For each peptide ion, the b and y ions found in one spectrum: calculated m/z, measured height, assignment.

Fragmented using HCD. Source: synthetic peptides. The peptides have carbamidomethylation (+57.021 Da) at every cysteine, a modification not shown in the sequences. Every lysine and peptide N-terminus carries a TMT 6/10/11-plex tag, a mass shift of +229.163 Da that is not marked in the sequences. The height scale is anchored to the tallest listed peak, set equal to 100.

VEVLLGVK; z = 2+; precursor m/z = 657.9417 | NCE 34
[
(329.239) 70 (b1)
(376.276) 75 (y1)
(458.281) 72 (b2)
(475.344) 20 (y2)
(532.366) 100 (y3)
(557.350) 65 (b3)
(645.450) 69 (y4)
(670.434) 75 (b4)
(758.534) 41 (y5)
(783.518) 45 (b5)
(840.539) 20 (b6)
(857.602) 23 (y6)
(939.608) 14 (b7)
(986.645) 30 (y7)
]

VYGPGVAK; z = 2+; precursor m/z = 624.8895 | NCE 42
[
(329.239) 100 (b1)
(376.276) 84 (y1)
(447.313) 48 (y2)
(492.302) 37 (b2)
(546.381) 14 (y3)
(549.323) 32 (b3)
(603.403) 12 (y4)
(700.456) 48 (y5)
(703.398) 18 (b5)
(757.477) 45 (y6)
(802.466) 22 (b6)
(873.503) 12 (b7)
(920.540) 39 (y7)
]

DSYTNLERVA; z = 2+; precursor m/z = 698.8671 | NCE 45
[
(189.123) 23 (y2)
(294.179) 1 (y5^2)
(345.197) 100 (b1)
(432.229) 96 (b2)
(474.267) 10 (y4)
(587.351) 9 (y5)
(595.292) 74 (b3)
(604.809) 8 (b8^2)
(696.340) 48 (b4)
(701.394) 8 (y6)
(802.442) 5 (y7)
(810.383) 80 (b5)
(923.467) 11 (b6)
(965.505) 4 (y8)
(1052.537) 38 (y9)
]

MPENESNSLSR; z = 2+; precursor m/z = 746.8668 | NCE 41
[
(175.119) 59 (y1)
(262.151) 14 (y2)
(361.211) 100 (b1)
(375.235) 11 (y3)
(458.263) 3 (b2)
(462.267) 18 (y4)
(576.310) 9 (y5)
(587.306) 25 (b3)
(663.342) 36 (y6)
(701.349) 24 (b4)
(792.385) 8 (y7)
(830.392) 18 (b5)
(906.428) 26 (y8)
(917.424) 10 (b6)
(1031.467) 8 (b7)
(1035.470) 10 (y9)
(1118.499) 5 (b8)
(1132.523) 60 (y10)
(1318.615) 10 (b10)
]

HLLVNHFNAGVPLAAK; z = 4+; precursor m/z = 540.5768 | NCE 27
[
(224.160) 2 (y2^2)
(259.679) 3 (y3^2)
(364.747) 42 (y5^2)
(376.276) 20 (y1)
(425.910) 2 (b9^3)
(444.917) 7 (b10^3)
(447.313) 36 (y2)
(472.287) 4 (b6^2)
(477.940) 2 (b11^3)
(510.291) 3 (b12^3)
(518.350) 53 (y3)
(545.822) 5 (b7^2)
(602.843) 7 (b8^2)
(631.434) 11 (y4)
(638.362) 9 (b9^2)
(666.872) 66 (b10^2)
(692.466) 1 (b4)
(716.407) 100 (b11^2)
(728.487) 8 (y5)
(764.933) 1 (b12^2)
(806.509) 1 (b5)
(821.475) 7 (b13^2)
(856.994) 1 (b14^2)
(943.568) 1 (b6)
]

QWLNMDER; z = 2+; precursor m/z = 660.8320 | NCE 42
[
(175.119) 50 (y1)
(304.162) 100 (y2)
(358.229) 50 (b1)
(419.188) 3 (y3)
(544.308) 25 (b2)
(550.229) 2 (y4)
(657.392) 12 (b3)
(664.272) 3 (y5)
(771.435) 14 (b4)
(777.356) 3 (y6)
(902.476) 1 (b5)
(963.435) 5 (y7)
(1017.503) 5 (b6)
]

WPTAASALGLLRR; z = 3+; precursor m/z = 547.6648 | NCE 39
[
(166.114) 1 (y2^2)
(175.119) 49 (y1)
(222.656) 2 (y3^2)
(279.198) 3 (y4^2)
(307.708) 7 (y5^2)
(331.220) 2 (y2)
(364.250) 9 (y6^2)
(399.769) 6 (y7^2)
(416.250) 37 (b1)
(443.285) 10 (y8^2)
(444.304) 4 (y3)
(478.804) 5 (y9^2)
(514.322) 5 (y10^2)
(564.846) 4 (y11^2)
(613.372) 100 (y12^2)
(685.387) 27 (b4)
(727.494) 6 (y6)
(733.938) 17 (b12^2)
(756.424) 15 (b5)
(798.531) 3 (y7)
(843.456) 10 (b6)
(885.563) 4 (y8)
(914.493) 10 (b7)
(956.600) 2 (y9)
(1027.637) 2 (y10)
(1084.599) 2 (b9)
(1128.685) 1 (y11)
(1225.738) 2 (y12)
]

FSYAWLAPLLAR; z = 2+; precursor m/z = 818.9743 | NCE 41
[
(175.119) 77 (y1)
(246.156) 12 (y2)
(359.240) 8 (y3)
(377.239) 46 (b1)
(464.271) 47 (b2)
(472.324) 3 (y4)
(569.377) 30 (y5)
(627.334) 46 (b3)
(640.414) 23 (y6)
(698.371) 100 (b4)
(753.498) 18 (y7)
(884.450) 69 (b5)
(939.577) 19 (y8)
(997.534) 31 (b6)
(1010.615) 19 (y9)
(1068.572) 32 (b7)
(1173.678) 12 (y10)
(1260.710) 24 (y11)
(1278.708) 2 (b9)
]

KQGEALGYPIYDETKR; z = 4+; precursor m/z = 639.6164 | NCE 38
[
(175.119) 25 (y1)
(266.692) 4 (y2^2)
(294.218) 10 (b1^2)
(317.216) 18 (y3^2)
(358.247) 8 (b2^2)
(381.737) 83 (y4^2)
(386.758) 7 (b3^2)
(417.570) 2 (y8^3)
(439.251) 5 (y5^2)
(451.279) 43 (b4^2)
(486.798) 41 (b5^2)
(520.782) 6 (y6^2)
(532.377) 2 (y2)
(543.340) 27 (b6^2)
(571.850) 100 (b7^2)
(577.324) 2 (y7^2)
(587.428) 6 (b1)
(625.851) 43 (y8^2)
(633.424) 2 (y3)
(653.382) 72 (b8^2)
(701.908) 5 (b9^2)
(707.382) 7 (y9^2)
(735.893) 16 (y10^2)
(758.450) 9 (b10^2)
(762.467) 6 (y4)
(792.435) 6 (y11^2)
(794.449) 8 (b15^3)
(827.954) 6 (y12^2)
(877.494) 5 (y5)
(897.496) 7 (b12^2)
(901.551) 4 (b4)
(920.986) 2 (y14^2)
(972.588) 4 (b5)
(985.015) 2 (y15^2)
(1040.557) 8 (y6)
(1085.672) 3 (b6)
(1142.693) 6 (b7)
(1153.641) 2 (y7)
(1250.694) 10 (y8)
(1305.757) 5 (b8)
(1470.779) 2 (y10)
]